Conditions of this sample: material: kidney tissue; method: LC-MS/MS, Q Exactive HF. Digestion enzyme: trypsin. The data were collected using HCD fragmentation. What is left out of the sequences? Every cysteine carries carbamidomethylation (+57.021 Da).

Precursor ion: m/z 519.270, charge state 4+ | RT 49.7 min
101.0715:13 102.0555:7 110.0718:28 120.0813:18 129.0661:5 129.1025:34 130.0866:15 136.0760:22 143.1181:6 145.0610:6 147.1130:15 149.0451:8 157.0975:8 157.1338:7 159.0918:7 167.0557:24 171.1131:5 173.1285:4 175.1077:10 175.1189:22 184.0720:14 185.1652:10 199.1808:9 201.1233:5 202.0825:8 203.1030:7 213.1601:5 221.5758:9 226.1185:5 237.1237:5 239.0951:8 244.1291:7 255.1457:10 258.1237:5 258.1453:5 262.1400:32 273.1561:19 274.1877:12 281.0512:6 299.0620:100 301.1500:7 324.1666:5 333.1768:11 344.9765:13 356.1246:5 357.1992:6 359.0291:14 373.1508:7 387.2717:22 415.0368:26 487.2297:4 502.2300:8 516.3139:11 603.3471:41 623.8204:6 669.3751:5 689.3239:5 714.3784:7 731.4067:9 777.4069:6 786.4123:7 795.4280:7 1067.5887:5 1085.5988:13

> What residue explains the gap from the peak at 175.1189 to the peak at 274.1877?
Subtraction gives 99.0688, which matches the residue mass of valine (V) (99.0684).

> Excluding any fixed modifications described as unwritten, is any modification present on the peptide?
Negative.

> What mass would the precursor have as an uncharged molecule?
It is 2073.051 Da, since (m/z − 1.00728) × 4 gives that value.

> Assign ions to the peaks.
{"175.12": "y1 +R", "274.19": "y2 +V", "387.27": "y3 +L", "516.31": "y4 +E", "603.35": "y5 +S", "731.41": "y6 +Q", "1085.60": "y10", "786.41": "y14²⁺", "145.06": "b2 +GS", "202.08": "b3 +G", "301.15": "b4 +V", "714.38": "y6-NH3", "357.20": "y6-H2O²⁺", "1067.59": "y10-H2O", "777.41": "y14-H2O²⁺", "184.07": "b3-H2O", "273.16": "a4", "226.12": "int SGV-H2O", "244.13": "int SGV", "258.15": "int GVT", "324.17": "int SVH", "487.23": "int YSVH", "101.07": "Q immonium", "102.06": "E immonium", "110.07": "H immonium", "136.08": "Y immonium"}

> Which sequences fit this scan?
1. GSGVTTYSVHPGTVQSELVR | 0.99

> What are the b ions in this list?
b2, b3 and b4.

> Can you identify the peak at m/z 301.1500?
m/z 301.1500: b4, the first 4 residues (GSGV), charge 1+.